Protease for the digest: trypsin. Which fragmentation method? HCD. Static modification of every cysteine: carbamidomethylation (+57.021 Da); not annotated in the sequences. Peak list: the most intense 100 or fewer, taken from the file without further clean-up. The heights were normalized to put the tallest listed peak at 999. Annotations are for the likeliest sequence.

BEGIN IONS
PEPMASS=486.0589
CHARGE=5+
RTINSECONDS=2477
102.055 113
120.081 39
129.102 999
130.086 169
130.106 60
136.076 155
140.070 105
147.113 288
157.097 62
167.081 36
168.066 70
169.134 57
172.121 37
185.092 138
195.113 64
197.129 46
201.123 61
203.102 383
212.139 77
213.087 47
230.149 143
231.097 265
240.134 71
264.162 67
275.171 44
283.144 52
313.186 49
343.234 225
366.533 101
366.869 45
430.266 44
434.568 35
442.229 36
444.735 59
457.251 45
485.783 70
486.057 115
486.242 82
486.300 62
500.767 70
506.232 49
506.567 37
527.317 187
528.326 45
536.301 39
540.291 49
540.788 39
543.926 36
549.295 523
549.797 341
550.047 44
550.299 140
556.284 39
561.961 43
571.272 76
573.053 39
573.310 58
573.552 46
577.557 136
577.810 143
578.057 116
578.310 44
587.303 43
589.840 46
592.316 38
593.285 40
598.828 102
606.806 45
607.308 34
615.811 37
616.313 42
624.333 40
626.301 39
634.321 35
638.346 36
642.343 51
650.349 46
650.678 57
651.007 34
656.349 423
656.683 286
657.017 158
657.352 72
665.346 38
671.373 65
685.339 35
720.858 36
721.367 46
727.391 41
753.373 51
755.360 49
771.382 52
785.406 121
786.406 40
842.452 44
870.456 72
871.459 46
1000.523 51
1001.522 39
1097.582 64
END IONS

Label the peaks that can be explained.
147.113 (y(1)), 343.234 (y(3)), 172.121 (y(3)++), 430.266 (y(4)), 527.317 (y(5)), 264.162 (y(5)++), 656.349 (y(6)), 785.406 (y(7)), 457.251 (y(8)++), 1000.523 (y(9)), 500.767 (y(9)++), 1097.582 (y(10)), 549.295 (y(10)++), 366.533 (y(10)+++), 598.828 (y(11)++), 727.391 (y(13)++), 842.452 (y(15)++), 561.961 (y(15)+++), 231.097 (b(2)), 615.811 (b(11)++), 665.346 (b(12)++), 129.102 (y(1)-H2O), 130.086 (y(1)-NH3), 638.346 (y(6)-H2O), 540.291 (y(10)-H2O++), 213.087 (b(2)-H2O), 442.229 (b(4)-H2O), 606.806 (b(11)-H2O++), 203.102 (a(2)), 486.057 (p^5), 157.097 (int(PS-CO)), 167.081 (int(PS-H2O)), 169.134 (int(VP-CO)), 185.092 (int(PS)), 197.129 (int(VP)), 201.123 (int(VT)), 212.139 (int(TK-H2O)), 230.149 (int(TK)), 313.186 (int(KPS)), 571.272 (int(PSKEE)), 642.343 (int(PSVTEK)), 102.055 (immonium E), 130.106 (y(1)-H2O isotope), 366.869 (y(10)+++ isotope), 528.326 (y(5) isotope), 540.788 (y(10)-H2O++ isotope), 549.797 (y(10)++ isotope), 550.299 (y(10)++ 2nd isotope), 607.308 (b(11)-H2O++ isotope), 616.313 (b(11)++ isotope), 657.352 (y(6) isotope), 786.406 (y(7) isotope), 1001.522 (y(9) isotope)

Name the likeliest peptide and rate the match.
TETKPSVTEKEVPSKEEPSPVK
Confidence: firm